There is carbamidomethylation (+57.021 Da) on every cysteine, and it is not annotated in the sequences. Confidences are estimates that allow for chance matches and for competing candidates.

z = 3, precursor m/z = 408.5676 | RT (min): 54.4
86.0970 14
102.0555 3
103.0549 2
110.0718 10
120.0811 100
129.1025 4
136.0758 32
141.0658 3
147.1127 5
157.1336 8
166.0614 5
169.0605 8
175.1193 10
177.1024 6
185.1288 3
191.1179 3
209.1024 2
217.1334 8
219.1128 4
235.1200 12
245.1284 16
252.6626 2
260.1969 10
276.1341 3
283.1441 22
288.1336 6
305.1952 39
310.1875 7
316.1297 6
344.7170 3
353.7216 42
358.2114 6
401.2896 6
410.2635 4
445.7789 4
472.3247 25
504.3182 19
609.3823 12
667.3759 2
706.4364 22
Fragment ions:
  175.1193 y1
  401.2896 y3
  472.3247 y4
  609.3823 y5
  305.1952 y5++
  706.4364 y6
  353.7216 y6++
  410.2635 y7++
  445.7789 y8++
  169.0605 b2-H2O
  316.1297 b3-H2O
  102.0555 a1
  157.1336 AL-CO internal
  185.1288 AL internal
  191.1179 FA-CO internal
  209.1024 HA internal
  219.1128 FA internal
  235.1200 PH internal
  276.1341 GFA internal
  86.0970 immonium L/I
  110.0718 immonium H
  120.0811 immonium F
Peptide: EGFALPHAILR
Posterior probability: 99%
Modified residues: none; Elemental formula: C57H90N16O14; Calculated mass: 1222.6822 Da; Mass error: -1.0 ppm; Intensity explained: 68%; Cleavages seen: 7 of 10; Taxon: Drosophila melanogaster

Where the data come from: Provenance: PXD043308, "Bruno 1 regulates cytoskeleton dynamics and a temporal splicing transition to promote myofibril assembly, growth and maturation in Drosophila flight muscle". Organism: Drosophila melanogaster. The sample: material: flight muscle. The peptides come from proteins digested with trypsin. Mass spectrometer Q Exactive HF, fragmentation HCD.